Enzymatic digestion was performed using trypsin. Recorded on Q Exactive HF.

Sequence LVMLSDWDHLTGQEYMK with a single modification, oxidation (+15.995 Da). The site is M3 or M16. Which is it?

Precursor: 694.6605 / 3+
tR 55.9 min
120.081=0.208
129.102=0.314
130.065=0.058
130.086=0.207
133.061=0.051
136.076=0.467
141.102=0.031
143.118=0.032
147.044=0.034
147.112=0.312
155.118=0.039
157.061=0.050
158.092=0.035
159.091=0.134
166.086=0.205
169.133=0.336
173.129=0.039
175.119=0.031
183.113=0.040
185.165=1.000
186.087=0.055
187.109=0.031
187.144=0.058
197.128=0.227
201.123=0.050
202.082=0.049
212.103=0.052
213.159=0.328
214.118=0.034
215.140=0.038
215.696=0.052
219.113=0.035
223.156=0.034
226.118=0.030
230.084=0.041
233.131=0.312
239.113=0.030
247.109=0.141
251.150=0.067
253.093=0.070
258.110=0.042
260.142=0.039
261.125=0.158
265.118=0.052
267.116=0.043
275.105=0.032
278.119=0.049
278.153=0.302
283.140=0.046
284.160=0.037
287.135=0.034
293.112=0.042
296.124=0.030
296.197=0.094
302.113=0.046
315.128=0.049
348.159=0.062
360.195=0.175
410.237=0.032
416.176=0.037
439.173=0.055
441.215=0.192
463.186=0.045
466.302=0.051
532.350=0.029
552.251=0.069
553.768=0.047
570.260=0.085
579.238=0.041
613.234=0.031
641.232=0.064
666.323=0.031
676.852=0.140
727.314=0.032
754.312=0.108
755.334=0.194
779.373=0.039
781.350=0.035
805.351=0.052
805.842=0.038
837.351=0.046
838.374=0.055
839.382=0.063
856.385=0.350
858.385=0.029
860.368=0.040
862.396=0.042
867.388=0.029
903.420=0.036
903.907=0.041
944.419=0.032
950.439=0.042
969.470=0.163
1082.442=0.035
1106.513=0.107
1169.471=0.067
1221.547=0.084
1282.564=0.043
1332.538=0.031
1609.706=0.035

The site of modification is M3; the peptide is LVM[+15.9949]LSDWDHLTGQEYMK. The site that agrees with y2 at 278.153, y6 at 755.334 and y7 at 856.385 is M3 and not M16.

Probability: 99%
Fragment assignments:
147.112  y1
278.153  y2
441.215  y3
570.260  y4
755.334  y6
856.385  y7
969.470  y8
553.768  y9²⁺
1221.547  y10
1609.706  y13
805.351  y13²⁺
213.159  b2
360.195  b3
129.102  y1-H2O
130.086  y1-NH3
260.142  y2-H2O
261.125  y2-NH3
552.251  y4-H2O
838.374  y7-H2O
296.197  b3-CH4SO
185.165  a2
158.092  GQ-CO internal
173.129  LS-CO internal
183.113  LS-H2O internal
186.087  GQ internal
187.144  LT-CO internal
197.128  LT-H2O internal
201.123  LS internal
215.140  LT internal
223.156  HL-CO internal
247.109  VM[+15.9949] internal
251.150  HL internal
253.093  DH internal
258.110  QE internal
265.118  EY-CO internal
287.135  TGQ internal
293.112  EY internal
302.113  DW internal
315.128  GQE internal
348.159  M[+15.9949]LS internal
416.176  TGQE internal
439.173  WDH internal
463.186  M[+15.9949]LSD internal
136.076  immonium Y
159.091  immonium W